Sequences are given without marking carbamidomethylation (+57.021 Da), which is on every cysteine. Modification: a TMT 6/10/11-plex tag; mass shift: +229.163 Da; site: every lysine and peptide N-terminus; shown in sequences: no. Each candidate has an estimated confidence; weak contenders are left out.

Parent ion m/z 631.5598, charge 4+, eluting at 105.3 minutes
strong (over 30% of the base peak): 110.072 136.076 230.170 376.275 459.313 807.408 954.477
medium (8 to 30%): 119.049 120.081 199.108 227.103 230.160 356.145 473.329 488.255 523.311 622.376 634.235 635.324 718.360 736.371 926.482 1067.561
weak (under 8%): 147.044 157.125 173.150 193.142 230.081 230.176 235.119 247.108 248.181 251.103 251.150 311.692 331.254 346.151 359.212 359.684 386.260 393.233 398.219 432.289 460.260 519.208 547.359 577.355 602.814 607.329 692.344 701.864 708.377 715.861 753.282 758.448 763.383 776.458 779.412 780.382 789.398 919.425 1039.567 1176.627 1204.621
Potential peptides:
- EEFTAFLHPEEYDYM[+15.9949]K 99%
Elemental formula: C111[13C]8H169N21[15N]2O35S; Monoisotopic mass: 2522.2081 Da; Explained intensity: 83%; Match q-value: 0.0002; Species: Homo sapiens; Observed mass: 2522.210 Da
Peak assignments: {"immonium H": 110.072, "immonium F": 120.081, "immonium Y": 136.076, "internal PE-CO": 199.108, "internal PE": 227.103, "tag ion": 230.170, "internal HP": 235.119, "internal LH": 251.150, "internal PEE": 356.145, "b1": 359.212, "y1": 376.275, "internal FLH": 398.219, "y2-CH4SO": 459.313, "a2": 460.260, "b2": 488.255, "internal PEEY": 519.208, "y2": 523.311, "b8++": 602.814, "a3": 607.329, "y3-CH4SO": 622.376, "internal PEEYD": 634.235, "b3": 635.324, "a4": 708.377, "b10++": 715.861, "b4-H2O": 718.360, "b4": 736.371, "a5": 779.412, "b11++": 780.382, "b5-H2O": 789.398, "b5": 807.408, "b13++": 919.425, "a6": 926.482, "b6": 954.477, "a7": 1039.567, "b7": 1067.561, "a8": 1176.627, "b8": 1204.621}

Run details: Sample origin: Homo sapiens. The peptides result from digestion with trypsin. Note that the data were acquired on Q Exactive HF with HCD fragmentation.